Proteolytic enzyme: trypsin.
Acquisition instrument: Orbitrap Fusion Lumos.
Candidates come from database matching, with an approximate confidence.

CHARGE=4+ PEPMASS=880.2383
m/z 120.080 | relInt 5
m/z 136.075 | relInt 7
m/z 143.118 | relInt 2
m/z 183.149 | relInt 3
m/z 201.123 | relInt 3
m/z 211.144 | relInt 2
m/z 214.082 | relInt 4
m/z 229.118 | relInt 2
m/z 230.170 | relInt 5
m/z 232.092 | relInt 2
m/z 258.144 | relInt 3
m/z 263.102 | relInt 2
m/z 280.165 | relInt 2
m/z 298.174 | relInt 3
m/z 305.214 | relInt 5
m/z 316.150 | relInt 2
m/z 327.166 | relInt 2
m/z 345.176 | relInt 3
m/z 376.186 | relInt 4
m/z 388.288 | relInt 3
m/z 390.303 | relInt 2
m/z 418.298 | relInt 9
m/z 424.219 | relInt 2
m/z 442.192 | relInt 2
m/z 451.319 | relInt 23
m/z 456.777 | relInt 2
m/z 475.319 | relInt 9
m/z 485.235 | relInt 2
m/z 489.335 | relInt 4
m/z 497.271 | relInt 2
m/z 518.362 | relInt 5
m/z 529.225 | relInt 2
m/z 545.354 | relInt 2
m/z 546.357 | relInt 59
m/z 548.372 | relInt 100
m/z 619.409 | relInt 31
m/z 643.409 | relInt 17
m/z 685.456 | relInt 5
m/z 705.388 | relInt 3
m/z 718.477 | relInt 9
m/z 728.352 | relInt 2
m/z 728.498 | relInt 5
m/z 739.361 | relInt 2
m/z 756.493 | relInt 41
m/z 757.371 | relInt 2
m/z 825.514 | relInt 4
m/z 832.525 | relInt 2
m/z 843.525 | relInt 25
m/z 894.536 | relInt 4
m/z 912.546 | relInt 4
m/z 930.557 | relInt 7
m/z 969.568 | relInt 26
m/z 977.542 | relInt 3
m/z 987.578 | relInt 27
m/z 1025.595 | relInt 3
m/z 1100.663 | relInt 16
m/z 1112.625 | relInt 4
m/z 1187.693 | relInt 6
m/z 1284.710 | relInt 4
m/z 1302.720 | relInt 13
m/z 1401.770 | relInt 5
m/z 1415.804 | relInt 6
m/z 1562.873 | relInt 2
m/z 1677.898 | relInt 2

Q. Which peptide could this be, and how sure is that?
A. [+304.2071]-LGAPISSGLSDLFDLTSGVGTLSGSYVAPK[+304.2071]
ID confidence: very high

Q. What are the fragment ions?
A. 451.319: y1, 548.372: y2, 619.409: y3, 718.477: y4, 1025.595: y7, 1112.625: y8, 418.298: b1, 475.319: b2, 546.357: b3, 643.409: b4, 756.493: b5, 843.525: b6, 930.557: b7, 987.578: b8, 1100.663: b9, 1187.693: b10, 1302.720: b11, 1415.804: b12, 1562.873: b13, 1677.898: b14, 825.514: b6-H2O, 912.546: b7-H2O, 969.568: b8-H2O, 1284.710: b11-H2O, 390.303: a1, 518.362: a3, 728.498: a5, 183.149: PI-CO internal, 201.123: IS internal, 211.144: PI internal, 214.082: SSG-H2O internal, 229.118: DL internal, 232.092: SSG internal, 258.144: SGL internal, 263.102: FD internal, 280.165: PIS-H2O internal, 298.174: PIS internal, 316.150: LSD internal, 345.176: ISSG internal, 376.186: DLF internal, 120.080: immonium F, 136.075: immonium Y, 305.214: whole tag

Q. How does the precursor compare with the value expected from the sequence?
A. The calculated value is m/z 880.2376, and the resulting error is +0.8 ppm.

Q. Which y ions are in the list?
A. y1, y2, y3, y4, y7 and y8.

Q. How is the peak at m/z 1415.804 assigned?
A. You are looking at b12 at m/z 1415.804, which corresponds to the first 12 residues (LGAPISSGLSDL), charge 1+.